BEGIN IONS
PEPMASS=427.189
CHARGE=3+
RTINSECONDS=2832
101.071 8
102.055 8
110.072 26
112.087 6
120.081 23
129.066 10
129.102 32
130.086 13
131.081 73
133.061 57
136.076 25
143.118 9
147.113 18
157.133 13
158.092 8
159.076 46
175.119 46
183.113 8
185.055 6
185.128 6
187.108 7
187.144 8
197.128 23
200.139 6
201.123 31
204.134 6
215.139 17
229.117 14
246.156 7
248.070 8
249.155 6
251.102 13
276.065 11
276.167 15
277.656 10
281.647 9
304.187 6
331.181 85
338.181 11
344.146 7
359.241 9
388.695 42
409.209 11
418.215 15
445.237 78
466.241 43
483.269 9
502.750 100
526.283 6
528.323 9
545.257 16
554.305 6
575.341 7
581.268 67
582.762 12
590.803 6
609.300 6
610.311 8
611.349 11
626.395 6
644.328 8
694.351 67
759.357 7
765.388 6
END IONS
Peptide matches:
* DC[+57.0215]DLDVAC[+57.0215]RR - 99%
PTMs: carbamidomethylation on C2 and carbamidomethylation on C8
Chemical formula: C48H82N18O19S2
Calculated mass: 1278.5445 Da
Bonds covered: 7 of 9
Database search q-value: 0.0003
Observed mass: 1278.545 Da
Stretches of unproven order: A7-R9
Fragment annotation: 175.119 is y1 | 281.647 is y4++ | 331.181 is y5++ | 388.695 is y6++ | 445.237 is y7++ | 502.750 is y8++ | 582.762 is y9++ | 276.065 is b2 | 158.092 is y1-NH3 | 545.257 is y4-NH3 | 644.328 is y5-NH3 | 759.357 is y6-NH3 | 248.070 is a2 | 344.146 is internal DLD | 112.087 is Imm-R-NH3
Probable co-eluting peptide: SALDQYR (2+, m/z 426.71): 159.076 is b2 | 338.181 is y2 | 466.241 is y3 | 581.268 is y4 | 694.351 is y5 | 765.388 is y6

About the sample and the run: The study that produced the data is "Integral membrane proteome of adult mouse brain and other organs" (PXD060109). Sampled organism(s): Mus musculus. The sample: genotype: wild type; material: lung; extract: integral membrane fraction (carbonate-extracted); time: adult. Cleaved with trypsin.